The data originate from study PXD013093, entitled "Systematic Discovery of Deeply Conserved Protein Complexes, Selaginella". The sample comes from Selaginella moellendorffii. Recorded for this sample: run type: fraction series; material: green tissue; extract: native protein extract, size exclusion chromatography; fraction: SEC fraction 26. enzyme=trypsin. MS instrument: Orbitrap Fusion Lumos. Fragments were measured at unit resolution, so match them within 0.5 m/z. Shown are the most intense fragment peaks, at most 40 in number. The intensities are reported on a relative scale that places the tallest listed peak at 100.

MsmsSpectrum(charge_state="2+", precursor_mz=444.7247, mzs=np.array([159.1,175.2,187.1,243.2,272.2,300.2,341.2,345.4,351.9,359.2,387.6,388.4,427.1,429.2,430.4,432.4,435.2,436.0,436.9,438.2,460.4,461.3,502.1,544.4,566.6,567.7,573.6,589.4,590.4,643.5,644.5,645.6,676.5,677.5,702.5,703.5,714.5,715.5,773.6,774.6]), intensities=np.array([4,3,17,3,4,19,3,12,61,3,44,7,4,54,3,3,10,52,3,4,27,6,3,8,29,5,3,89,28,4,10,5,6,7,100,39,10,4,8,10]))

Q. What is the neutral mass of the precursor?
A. 887.435 Da, the result of (m/z minus 1.00728) times 2.

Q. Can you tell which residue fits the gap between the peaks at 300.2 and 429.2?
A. The peaks are 129.0 apart, matching glutamate (E) with residue mass 129.0.

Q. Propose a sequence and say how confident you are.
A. GEIEDGIR (firm)

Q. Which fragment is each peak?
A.
mz,ion
175.2,y1
345.4,y3
460.4,y4
589.4,y5
702.5,y6
351.9,y6++
187.1,b2
300.2,b3
429.2,b4
544.4,b5
714.5,b7
159.1,a2
272.2,a3
436.0,precursor-H2O++
430.4,b4 isotope
461.3,y4 isotope
590.4,y5 isotope
703.5,y6 isotope
715.5,b7 isotope